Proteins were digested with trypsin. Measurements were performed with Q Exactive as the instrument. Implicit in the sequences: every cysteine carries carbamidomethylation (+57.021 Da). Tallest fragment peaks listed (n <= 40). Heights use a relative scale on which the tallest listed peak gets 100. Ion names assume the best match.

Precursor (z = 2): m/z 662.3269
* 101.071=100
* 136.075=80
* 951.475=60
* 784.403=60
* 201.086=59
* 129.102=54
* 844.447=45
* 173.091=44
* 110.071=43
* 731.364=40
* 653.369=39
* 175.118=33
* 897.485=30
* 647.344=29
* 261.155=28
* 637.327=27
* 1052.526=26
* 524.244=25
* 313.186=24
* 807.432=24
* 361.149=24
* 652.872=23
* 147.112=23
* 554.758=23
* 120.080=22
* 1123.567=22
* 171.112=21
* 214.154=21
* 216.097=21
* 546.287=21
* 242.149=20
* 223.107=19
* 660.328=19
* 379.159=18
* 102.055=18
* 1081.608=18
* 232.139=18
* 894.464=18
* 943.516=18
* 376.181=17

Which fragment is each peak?
102.06 is Imm-E, 136.08 is Imm-Y, 173.09 is a(2), 175.12 is y(1), 201.09 is b(2), 232.14 is y(2), 524.24 is y(4), 637.33 is y(5), 807.43 is y(7), 894.46 is y(8), 1052.53 is y(10), 1123.57 is y(11)

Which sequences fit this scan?
AEATGSGLIYEGR (confidence 90%)
Likely co-fragmented peptide: YSQVLANGLDNK (2+, m/z 661.34): 147.11 is y(1), 261.16 is y(2), 376.18 is y(3), 379.16 is b(3), 546.29 is y(5), 660.33 is y(6), 731.36 is y(7), 844.45 is y(8), 943.52 is y(9)